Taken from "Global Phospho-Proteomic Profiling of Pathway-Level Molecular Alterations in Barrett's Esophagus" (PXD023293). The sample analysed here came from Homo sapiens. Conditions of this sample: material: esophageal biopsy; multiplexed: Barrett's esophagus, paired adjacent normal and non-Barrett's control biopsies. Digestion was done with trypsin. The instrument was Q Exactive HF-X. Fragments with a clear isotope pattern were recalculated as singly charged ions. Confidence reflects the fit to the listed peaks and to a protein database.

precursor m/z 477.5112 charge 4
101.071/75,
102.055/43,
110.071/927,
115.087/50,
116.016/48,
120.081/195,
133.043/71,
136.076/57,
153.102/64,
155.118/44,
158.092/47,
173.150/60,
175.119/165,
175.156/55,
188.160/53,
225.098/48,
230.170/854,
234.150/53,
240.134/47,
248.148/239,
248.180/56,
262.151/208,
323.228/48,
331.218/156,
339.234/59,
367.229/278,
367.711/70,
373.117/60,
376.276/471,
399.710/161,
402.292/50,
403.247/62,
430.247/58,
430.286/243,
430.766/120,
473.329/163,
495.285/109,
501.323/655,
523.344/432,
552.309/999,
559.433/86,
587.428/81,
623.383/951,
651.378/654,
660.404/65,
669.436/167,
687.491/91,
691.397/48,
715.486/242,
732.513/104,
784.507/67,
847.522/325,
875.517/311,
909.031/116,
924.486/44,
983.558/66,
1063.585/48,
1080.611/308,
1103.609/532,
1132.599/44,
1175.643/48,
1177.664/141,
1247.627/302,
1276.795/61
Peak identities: 110.071 = imm. H, 230.170 = whole tag, 376.276 = y1+, 523.344 = y2+, 847.522 = a3+, 875.517 = b3+, 1247.627 = b6+, 715.486 = b2+, 120.081 = imm. F, 687.491 = a2+, 559.433 = a1+, 587.428 = b1+, 101.071 = imm. Q, 133.043 = imm. C(cam), 660.404 = y3+, 373.117 = internal PC[Carbamidomethyl]D, 1132.599 = b5+
Best match: [TMT6plex]-K[TMT6plex]QC[Carbamidomethyl]PC[Carbamidomethyl]DHFK[TMT6plex]
P(correct): 99%
Mods: a TMT 6/10/11-plex tag on the N-terminus, a TMT 6/10/11-plex tag on K1, carbamidomethylation on C3, carbamidomethylation on C5 and a TMT 6/10/11-plex tag on K9; Chemical formula: C75[13C]12H138N19[15N]3O21S2; Calculated mass: 1906.0162 Da; Mass error: -0.3 ppm; Intensity explained: 37%; Bond coverage: 7 of 8; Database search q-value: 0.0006; Organism: Homo sapiens; Measured neutral mass: 1906.016 Da